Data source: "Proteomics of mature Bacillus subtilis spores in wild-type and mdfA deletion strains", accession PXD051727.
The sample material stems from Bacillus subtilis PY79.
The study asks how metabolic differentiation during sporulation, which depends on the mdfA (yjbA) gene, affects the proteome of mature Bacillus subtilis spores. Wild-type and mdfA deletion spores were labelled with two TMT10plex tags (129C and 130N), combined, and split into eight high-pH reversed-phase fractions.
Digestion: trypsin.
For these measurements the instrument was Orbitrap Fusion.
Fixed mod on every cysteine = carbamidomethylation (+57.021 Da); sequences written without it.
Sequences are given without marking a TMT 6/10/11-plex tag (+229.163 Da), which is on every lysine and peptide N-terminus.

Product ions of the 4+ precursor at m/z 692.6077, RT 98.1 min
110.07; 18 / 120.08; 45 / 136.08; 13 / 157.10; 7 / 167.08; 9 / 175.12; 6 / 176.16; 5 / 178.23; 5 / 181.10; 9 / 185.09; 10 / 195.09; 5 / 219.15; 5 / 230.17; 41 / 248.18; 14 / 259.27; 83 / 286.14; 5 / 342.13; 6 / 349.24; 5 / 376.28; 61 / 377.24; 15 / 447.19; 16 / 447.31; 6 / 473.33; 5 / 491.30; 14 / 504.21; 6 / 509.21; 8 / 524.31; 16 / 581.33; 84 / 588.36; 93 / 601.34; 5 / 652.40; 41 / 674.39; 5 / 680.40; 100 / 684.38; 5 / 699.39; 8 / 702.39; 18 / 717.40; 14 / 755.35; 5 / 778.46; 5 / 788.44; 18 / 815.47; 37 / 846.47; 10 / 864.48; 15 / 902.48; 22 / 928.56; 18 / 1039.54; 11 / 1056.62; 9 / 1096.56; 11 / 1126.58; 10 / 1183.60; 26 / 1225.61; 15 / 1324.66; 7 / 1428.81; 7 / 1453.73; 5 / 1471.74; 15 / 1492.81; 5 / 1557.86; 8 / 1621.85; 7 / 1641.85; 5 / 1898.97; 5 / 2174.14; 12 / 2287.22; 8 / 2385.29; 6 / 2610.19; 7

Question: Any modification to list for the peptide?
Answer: No modification to report.

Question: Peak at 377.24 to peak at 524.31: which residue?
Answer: It works out to 147.07, which fits phenylalanine (F) (residue mass 147.07).

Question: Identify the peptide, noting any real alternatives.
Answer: FFGVPSFDGIFVEGHNAEPDK
How sure: very strong

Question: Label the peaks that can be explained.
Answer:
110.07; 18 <H immonium> / 120.08; 45 <F immonium> / 136.08; 13 <unknown> / 157.10; 7 <GV internal> / 167.08; 9 <PS-H2O internal> / 175.12; 6 <unknown> / 176.16; 5 <unknown> / 178.23; 5 <unknown> / 181.10; 9 <unknown> / 185.09; 10 <PS internal> / 195.09; 5 <GH internal> / 219.15; 5 <unknown> / 230.17; 41 <whole tag> / 248.18; 14 <unknown> / 259.27; 83 <unknown> / 286.14; 5 <DGI internal> / 342.13; 6 <EPD internal> / 349.24; 5 <a1> / 376.28; 61 <y1> / 377.24; 15 <b1> / 447.19; 16 <PSFD internal> / 447.31; 6 <unknown> / 473.33; 5 <unknown> / 491.30; 14 <y2> / 504.21; 6 <PSFDG internal> / 509.21; 8 <unknown> / 524.31; 16 <b2> / 581.33; 84 <b3> / 588.36; 93 <y3> / 601.34; 5 <unknown> / 652.40; 41 <a4> / 674.39; 5 <unknown> / 680.40; 100 <b4> / 684.38; 5 <unknown> / 699.39; 8 <y4-H2O> / 702.39; 18 <unknown> / 717.40; 14 <y4> / 755.35; 5 <unknown> / 778.46; 5 <unknown> / 788.44; 18 <y5> / 815.47; 37 <unknown> / 846.47; 10 <b6-H2O> / 864.48; 15 <b6> / 902.48; 22 <y6> / 928.56; 18 <unknown> / 1039.54; 11 <y7> / 1056.62; 9 <unknown> / 1096.56; 11 <y8> / 1126.58; 10 <b8> / 1183.60; 26 <b9> / 1225.61; 15 <y9> / 1324.66; 7 <y10> / 1428.81; 7 <unknown> / 1453.73; 5 <y11-H2O> / 1471.74; 15 <y11> / 1492.81; 5 <unknown> / 1557.86; 8 <unknown> / 1621.85; 7 <unknown> / 1641.85; 5 <y13> / 1898.97; 5 <unknown> / 2174.14; 12 <unknown> / 2287.22; 8 <unknown> / 2385.29; 6 <unknown> / 2610.19; 7 <unknown>

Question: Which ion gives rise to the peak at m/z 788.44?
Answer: Ion: y5. m/z: 788.44. Corresponds to the last 5 residues (AEPDK), charge 1+.